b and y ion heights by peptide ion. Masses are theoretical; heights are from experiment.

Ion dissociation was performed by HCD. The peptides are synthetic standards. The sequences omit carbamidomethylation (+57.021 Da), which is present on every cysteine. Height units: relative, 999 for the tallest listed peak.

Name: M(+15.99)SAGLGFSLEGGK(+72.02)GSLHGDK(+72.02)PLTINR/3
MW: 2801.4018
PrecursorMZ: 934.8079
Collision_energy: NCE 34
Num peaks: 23
175.119 861 y1
235.075 687 b2
289.162 241 y2
306.112 364 b3
363.133 418 b4
402.246 175 y3
503.294 256 y4
611.831 185 y10++
713.430 997 y6
740.399 94 y13++
897.479 283 y16++
913.547 896 y7
962.000 172 y17++
1018.542 123 y18++
1028.573 255 y8
1062.058 152 y19++
1085.595 999 y9
1164.103 207 y21++
1222.654 641 y10
1335.738 124 y11
1422.770 118 y12
1479.791 306 y13
1922.993 97 y17

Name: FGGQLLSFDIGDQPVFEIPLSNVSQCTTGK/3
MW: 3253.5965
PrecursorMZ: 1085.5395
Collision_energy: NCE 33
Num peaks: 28
147.113 54 y1
204.134 36 y2
262.119 20 b3
305.182 76 y3
390.177 82 b4
406.230 37 y4
503.261 112 b5
566.260 133 y5
616.345 128 b6
646.319 176 y12++
694.319 67 y6
703.377 48 b7
781.351 292 y7
850.446 62 b8
880.419 72 y8
965.473 84 b9
994.462 115 y9
1060.520 35 y19++
1078.557 76 b10
1081.494 237 y10
1194.578 78 y11
1250.605 29 b12
1291.631 999 y12
1378.664 171 b13
1404.715 68 y13
1533.758 44 y14
1574.785 29 b15
1680.826 40 y15

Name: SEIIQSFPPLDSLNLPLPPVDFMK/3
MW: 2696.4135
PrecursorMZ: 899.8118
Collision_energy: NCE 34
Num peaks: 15
147.113 75 y1
213.114 30 y3++
217.082 269 b2
330.166 301 b3
417.215 131 y7++
425.222 32 y3
443.250 62 b4
540.249 68 y4
736.370 139 y6
805.409 35 b7
833.423 999 y7
946.507 42 y8
947.013 42 y17++
1043.559 473 y9
1156.643 65 y10

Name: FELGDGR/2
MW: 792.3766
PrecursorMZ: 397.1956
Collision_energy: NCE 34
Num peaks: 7
175.119 177 y1
232.140 999 y2
277.118 221 b2
347.167 40 y3
404.189 309 y4
517.273 763 y5
646.315 217 y6

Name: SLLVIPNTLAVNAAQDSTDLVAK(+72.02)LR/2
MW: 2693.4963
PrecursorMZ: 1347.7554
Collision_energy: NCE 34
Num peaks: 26
175.119 64 y1
201.123 365 b2
288.203 47 y2
314.207 999 b3
413.276 392 b4
488.319 50 y3
526.360 33 b5
559.356 123 y4
658.425 52 y5
771.509 243 y6
838.503 7 b8
886.536 31 y7
987.583 28 y8
1022.624 3 b10
1074.615 231 y9
1085.079 7 y20++
1141.621 3 y21++
1189.642 91 y10
1317.701 87 y11
1388.738 152 y12
1459.775 111 y13
1573.818 230 y14
1672.886 112 y15
1743.924 120 y16
1857.008 38 y17
1958.055 13 y18